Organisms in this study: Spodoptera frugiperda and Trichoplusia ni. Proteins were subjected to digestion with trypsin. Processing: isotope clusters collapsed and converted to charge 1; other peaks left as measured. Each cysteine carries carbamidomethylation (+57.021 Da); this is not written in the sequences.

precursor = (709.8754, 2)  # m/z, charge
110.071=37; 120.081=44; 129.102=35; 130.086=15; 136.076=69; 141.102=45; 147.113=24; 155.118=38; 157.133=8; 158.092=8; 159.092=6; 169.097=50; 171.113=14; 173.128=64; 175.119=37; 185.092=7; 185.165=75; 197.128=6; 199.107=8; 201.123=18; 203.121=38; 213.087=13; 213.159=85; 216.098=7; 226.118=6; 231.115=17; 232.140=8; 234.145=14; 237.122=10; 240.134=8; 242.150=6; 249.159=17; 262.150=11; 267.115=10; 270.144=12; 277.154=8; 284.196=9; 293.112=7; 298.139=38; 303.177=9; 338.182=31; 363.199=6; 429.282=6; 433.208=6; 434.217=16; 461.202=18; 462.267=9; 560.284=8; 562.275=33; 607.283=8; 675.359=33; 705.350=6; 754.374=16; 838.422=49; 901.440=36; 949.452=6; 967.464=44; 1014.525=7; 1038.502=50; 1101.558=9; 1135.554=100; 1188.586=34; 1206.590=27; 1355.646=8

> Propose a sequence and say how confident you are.
VLAPAEYIQMAGR
Reliability: 0.99

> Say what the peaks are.
1135.554 is y_10, 213.159 is b_2, 185.165 is a_2, 136.076 is immonium Y, 169.097 is int(AP), 1038.502 is y_9, 838.422 is y_7, 141.102 is int(AP-CO), 967.464 is y_8, 298.139 is int(PAE), 175.119 is y_1, 1188.586 is y_11-H2O, 675.359 is y_6, 562.275 is y_5, 338.182 is y_6²⁺, 1206.590 is y_11, 461.202 is int(PAEY), 249.159 is int(YI-CO), 434.217 is y_4, 284.196 is b_3, 303.177 is y_3, 277.154 is int(YI), 158.092 is y_1-NH3, 232.140 is y_2, 240.134 is int(APA), 293.112 is int(EY), 242.150 is int(IQ), 949.452 is y_8-H2O

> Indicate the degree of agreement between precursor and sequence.
The computed m/z is 709.8767; the error is therefore -1.8 ppm.

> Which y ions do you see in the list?
y1, y2, y3, y4, y5, y6, y7, y8, y9, y10 and y11.